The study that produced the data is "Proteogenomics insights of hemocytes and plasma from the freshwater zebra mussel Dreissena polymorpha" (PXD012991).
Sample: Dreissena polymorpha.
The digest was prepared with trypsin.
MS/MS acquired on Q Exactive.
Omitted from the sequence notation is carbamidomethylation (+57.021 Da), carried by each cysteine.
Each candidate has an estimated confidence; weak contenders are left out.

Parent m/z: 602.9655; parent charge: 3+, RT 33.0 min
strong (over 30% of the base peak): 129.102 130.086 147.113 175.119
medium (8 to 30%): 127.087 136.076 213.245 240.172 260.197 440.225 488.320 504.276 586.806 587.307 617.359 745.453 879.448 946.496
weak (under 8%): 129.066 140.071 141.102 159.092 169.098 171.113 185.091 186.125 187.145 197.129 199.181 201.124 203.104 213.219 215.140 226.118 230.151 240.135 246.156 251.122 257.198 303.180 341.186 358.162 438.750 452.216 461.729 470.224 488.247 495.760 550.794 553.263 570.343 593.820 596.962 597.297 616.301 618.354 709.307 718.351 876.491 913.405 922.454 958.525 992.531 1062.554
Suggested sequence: ETKEEQADMKEDLLK - secure, 99%
PTMs: none | Intensity explained: 50% | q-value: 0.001 | Residues whose order the peaks leave open: E1-Q6, A7-D8, E11-D12
Fragment annotation:
* 129.102 = y1-H2O
* 130.086 = y1-NH3
* 147.113 = y1
* 187.145 = y3++
* 203.104 = a2
* 260.197 = y2
* 341.186 = b3-H2O
* 358.162 = int EDL
* 438.750 = y7++
* 470.224 = b4-H2O
* 586.806 = y10-H2O++
* 587.307 = y10-H2O++ isotope
* 596.962 = precursor-H2O+++
* 597.297 = precursor-NH3+++
* 617.359 = y5
* 709.307 = b12-NH3++
* 745.453 = y6
* 876.491 = y7
* 913.405 = b8-H2O
* 1062.554 = y9